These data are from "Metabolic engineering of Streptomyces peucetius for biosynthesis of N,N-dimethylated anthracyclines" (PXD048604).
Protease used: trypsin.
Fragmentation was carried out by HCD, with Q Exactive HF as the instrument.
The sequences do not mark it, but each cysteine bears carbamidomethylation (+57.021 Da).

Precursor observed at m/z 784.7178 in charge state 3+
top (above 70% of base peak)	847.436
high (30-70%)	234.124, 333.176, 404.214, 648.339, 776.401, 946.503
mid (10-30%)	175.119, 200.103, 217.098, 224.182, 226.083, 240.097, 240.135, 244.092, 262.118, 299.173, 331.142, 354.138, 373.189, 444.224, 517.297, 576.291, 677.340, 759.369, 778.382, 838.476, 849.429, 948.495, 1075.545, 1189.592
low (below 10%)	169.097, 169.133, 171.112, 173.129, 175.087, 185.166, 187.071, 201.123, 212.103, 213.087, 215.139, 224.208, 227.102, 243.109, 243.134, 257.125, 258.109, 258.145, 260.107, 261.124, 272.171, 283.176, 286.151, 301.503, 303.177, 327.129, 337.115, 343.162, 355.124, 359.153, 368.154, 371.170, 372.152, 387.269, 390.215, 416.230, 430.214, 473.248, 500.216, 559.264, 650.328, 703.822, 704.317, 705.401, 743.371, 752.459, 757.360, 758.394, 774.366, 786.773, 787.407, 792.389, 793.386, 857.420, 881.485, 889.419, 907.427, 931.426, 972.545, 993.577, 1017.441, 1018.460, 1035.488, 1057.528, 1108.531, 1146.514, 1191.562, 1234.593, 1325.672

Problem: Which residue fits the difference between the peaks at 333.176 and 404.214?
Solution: The gap amounts to 71.038; the matching residue is alanine (A) at residue mass 71.037.

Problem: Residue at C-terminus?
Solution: K = lysine.

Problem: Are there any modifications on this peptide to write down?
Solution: No, none to report.

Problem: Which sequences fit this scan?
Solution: NFKWTTEQQNEVAQMIAGEK (99%)

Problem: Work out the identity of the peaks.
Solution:
| m/z | ion |
|---|---|
| 333.176 | y3 |
| 404.214 | y4 |
| 517.297 | y5 |
| 648.339 | y6 |
| 776.401 | y7 |
| 847.436 | y8 |
| 946.503 | y9 |
| 1075.545 | y10 |
| 1189.592 | y11 |
| 262.118 | b2 |
| 390.215 | b3 |
| 576.291 | b4 |
| 677.340 | b5 |
| 778.382 | b6 |
| 907.427 | b7 |
| 1035.488 | b8 |
| 703.822 | b11++ |
| 258.145 | y2-H2O |
| 758.394 | y7-H2O |
| 759.369 | y7-NH3 |
| 1057.528 | y10-H2O |
| 650.328 | y12-H2O++ |
| 373.189 | b3-NH3 |
| 559.264 | b4-NH3 |
| 889.419 | b7-H2O |
| 1018.460 | b8-NH3 |
| 1146.514 | b9-NH3 |
| 234.124 | a2 |
| 171.112 | internal-VA |
| 187.071 | internal-GE |
| 200.103 | internal-AQ |
| 226.083 | internal-NE-H2O |
| 240.097 | internal-EQ-H2O |
| 243.109 | internal-QN |
| 244.092 | internal-NE |
| 257.125 | internal-QQ |
| 258.109 | internal-EQ |
| 260.107 | internal-QM |
| 299.173 | internal-VAQ |
| 331.142 | internal-AQM |
| 343.162 | internal-NEV |
| 354.138 | internal-QNE-H2O |
| 371.170 | internal-QQN |
| 372.152 | internal-QNE |
| 416.230 | internal-KWT |
| 430.214 | internal-VAQM |